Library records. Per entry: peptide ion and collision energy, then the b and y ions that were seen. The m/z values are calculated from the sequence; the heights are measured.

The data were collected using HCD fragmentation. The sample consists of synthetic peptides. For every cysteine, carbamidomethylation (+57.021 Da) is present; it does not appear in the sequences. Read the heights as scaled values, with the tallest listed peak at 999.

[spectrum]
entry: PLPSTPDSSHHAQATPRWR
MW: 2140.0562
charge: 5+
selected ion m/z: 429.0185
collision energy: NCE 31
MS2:
> 175.119 108 (y1)
> 211.144 488 (b2)
> 307.680 28 (y4++)
> 308.197 45 (b3)
> 358.204 13 (y5++)
> 361.198 30 (y2)
> 374.869 227 (y9+++)
> 393.722 51 (y6++)
> 395.229 153 (b4)
> 420.555 284 (y10+++)
> 449.566 127 (y11+++)
> 457.751 156 (y7++)
> 478.576 426 (y12+++)
> 493.270 727 (y8++)
> 516.919 579 (y13+++)
> 549.270 563 (y14+++)
> 561.799 999 (y9++)
> 582.952 29 (y15+++)
> 614.352 54 (y4)
> 630.329 262 (y10++)
> 673.845 131 (y11++)
> 708.356 26 (b7)
> 715.400 9 (y5)
> 717.361 243 (y12++)
> 774.874 221 (y13++)
> 786.437 41 (y6)
> 823.401 80 (y14++)
> 914.495 32 (y7)
> 985.533 33 (y8)

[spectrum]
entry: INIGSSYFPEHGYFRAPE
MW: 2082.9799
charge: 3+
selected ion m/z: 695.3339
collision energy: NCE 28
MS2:
> 148.060 35 (y1)
> 228.134 999 (b2)
> 245.113 168 (y2)
> 316.150 20 (y3)
> 341.218 76 (b3)
> 398.240 20 (b4)
> 472.251 26 (y4)
> 485.272 4 (b5)
> 488.735 104 (y8++)
> 553.257 14 (y9++)
> 572.304 3 (b6)
> 601.783 395 (y10++)
> 619.320 50 (y5)
> 623.299 6 (b11++)
> 675.317 221 (y11++)
> 756.849 96 (y12++)
> 782.383 31 (y6)
> 800.365 180 (y13++)
> 806.875 19 (b14++)
> 839.405 157 (y7)
> 843.881 220 (y14++)
> 872.392 839 (y15++)
> 920.444 31 (b16++)
> 928.934 471 (y16++)
> 976.464 73 (y8)
> 985.955 146 (y17++)
> 1105.506 21 (y9)
> 1202.559 309 (y10)
> 1349.627 51 (y11)
> 1512.691 8 (y12)
> 1743.776 6 (y15)

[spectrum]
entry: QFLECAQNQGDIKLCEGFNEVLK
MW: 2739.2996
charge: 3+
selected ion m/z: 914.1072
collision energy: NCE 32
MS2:
> 147.113 554 (y1)
> 260.197 820 (y2)
> 276.134 854 (b2)
> 359.265 392 (y3)
> 389.218 541 (b3)
> 488.308 191 (y4)
> 518.261 209 (b4)
> 602.351 211 (y5)
> 668.850 318 (y11++)
> 725.392 365 (y12++)
> 806.441 599 (y7)
> 811.416 308 (y14++)
> 875.446 185 (y15++)
> 877.387 87 (b7)
> 932.467 724 (y16++)
> 935.483 440 (y8)
> 996.496 392 (y17++)
> 1032.015 672 (y18++)
> 1095.514 999 (y9)
> 1112.030 659 (y19++)
> 1176.552 411 (y20++)
> 1208.598 980 (y10)
> 1233.094 405 (y21++)
> 1306.628 72 (y22++)
> 1336.693 386 (y11)
> 1449.777 283 (y12)
> 1564.804 77 (y13)
> 1621.825 243 (y14)

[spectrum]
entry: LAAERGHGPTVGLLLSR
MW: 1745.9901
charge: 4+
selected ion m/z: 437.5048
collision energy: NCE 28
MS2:
> 175.119 123 (y1)
> 185.128 56 (b2)
> 188.121 42 (y3++)
> 244.663 52 (y4++)
> 262.151 364 (y2)
> 330.842 16 (b10+++)
> 368.198 15 (b7++)
> 375.235 866 (y3)
> 382.872 15 (b12+++)
> 385.208 13 (b4)
> 396.709 71 (b8++)
> 488.319 449 (y4)
> 495.759 185 (b10++)
> 521.630 23 (y15+++)
> 545.294 130 (b11++)
> 573.804 999 (b12++)
> 601.403 24 (y5)
> 630.346 450 (b13++)
> 658.425 93 (y6)
> 686.888 61 (b14++)
> 735.390 44 (b7)
> 792.411 66 (b8)

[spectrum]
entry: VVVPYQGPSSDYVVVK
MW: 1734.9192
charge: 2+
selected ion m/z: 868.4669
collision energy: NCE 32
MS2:
> 147.113 127 (y1)
> 199.144 999 (b2)
> 246.181 191 (y2)
> 298.213 110 (b3)
> 345.250 142 (y3)
> 395.265 18 (b4)
> 444.318 58 (y4)
> 497.266 47 (y9++)
> 525.777 9 (y10++)
> 558.329 8 (b5)
> 589.806 62 (y11++)
> 607.381 146 (y5)
> 671.338 37 (y12++)
> 686.387 17 (b6)
> 719.864 624 (y13++)
> 722.408 56 (y6)
> 743.409 9 (b7)
> 769.398 175 (y14++)
> 809.440 60 (y7)
> 896.472 34 (y8)
> 993.525 343 (y9)
> 1050.547 767 (y10)
> 1178.605 196 (y11)
> 1292.616 91 (b12)
> 1341.668 137 (y12)
> 1391.684 7 (b13)
> 1438.721 484 (y13)
> 1537.790 24 (y14)

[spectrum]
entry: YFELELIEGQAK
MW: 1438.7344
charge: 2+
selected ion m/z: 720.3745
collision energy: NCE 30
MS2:
> 147.113 348 (y1)
> 218.150 131 (y2)
> 311.139 999 (b2)
> 403.230 447 (y4)
> 440.182 671 (b3)
> 532.273 501 (y5)
> 553.266 142 (b4)
> 645.357 618 (y6)
> 682.308 117 (b5)
> 758.441 681 (y7)
> 795.392 235 (b6)
> 887.483 816 (y8)
> 1000.567 711 (y9)
> 1129.610 780 (y10)

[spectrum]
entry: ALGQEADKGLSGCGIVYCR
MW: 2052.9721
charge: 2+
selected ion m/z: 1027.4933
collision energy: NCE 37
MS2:
> 175.119 736 (y1)
> 185.128 649 (b2)
> 242.150 219 (b3)
> 335.150 234 (y2)
> 370.208 230 (b4)
> 498.213 515 (y3)
> 597.281 393 (y4)
> 710.365 136 (y5)
> 767.387 260 (y6)
> 927.418 202 (y7)
> 984.439 304 (y8)
> 1071.471 656 (y9)
> 1184.555 267 (y10)
> 1241.577 999 (y11)
> 1369.672 278 (y12)
> 1484.698 165 (y13)
> 1555.736 180 (y14)

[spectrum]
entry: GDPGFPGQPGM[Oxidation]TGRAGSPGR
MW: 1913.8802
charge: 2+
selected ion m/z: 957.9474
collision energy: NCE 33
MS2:
> 175.119 17 (y1)
> 327.130 6 (b4)
> 329.193 21 (y3)
> 473.247 6 (y5)
> 474.198 26 (b5)
> 544.284 17 (y6)
> 580.285 11 (y12++)
> 721.352 31 (y15++)
> 756.331 10 (b8)
> 823.397 11 (y17++)
> 871.923 999 (y18++)

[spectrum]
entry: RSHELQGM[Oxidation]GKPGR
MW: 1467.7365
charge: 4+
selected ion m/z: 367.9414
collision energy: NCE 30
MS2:
> 165.100 195 (y3++)
> 175.119 297 (y1)
> 191.103 108 (b3++)
> 232.140 90 (y2)
> 244.140 72 (b2)
> 255.625 220 (b4++)
> 257.658 55 (y5++)
> 312.167 207 (b5++)
> 329.193 999 (y3)
> 376.196 84 (b6++)
> 381.199 413 (b3)
> 404.707 270 (b7++)
> 480.258 46 (y9++)
> 510.242 200 (b4)
> 514.310 96 (y5)
> 623.326 103 (b5)
> 808.406 108 (b7)

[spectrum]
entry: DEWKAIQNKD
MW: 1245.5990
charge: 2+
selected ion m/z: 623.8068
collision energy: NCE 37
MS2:
> 134.045 81 (y1)
> 245.077 836 (b2)
> 262.140 934 (y2)
> 372.190 73 (b6++)
> 376.183 664 (y3)
> 408.732 129 (y7++)
> 431.156 497 (b3)
> 436.219 29 (b7++)
> 501.772 244 (y8++)
> 504.241 343 (y4)
> 557.288 83 (b9++)
> 559.251 167 (b4)
> 566.293 76 (y9++)
> 617.325 351 (y5)
> 630.288 999 (b5)
> 688.362 785 (y6)
> 743.372 322 (b6)
> 816.457 634 (y7)
> 871.431 104 (b7)
> 1002.537 161 (y8)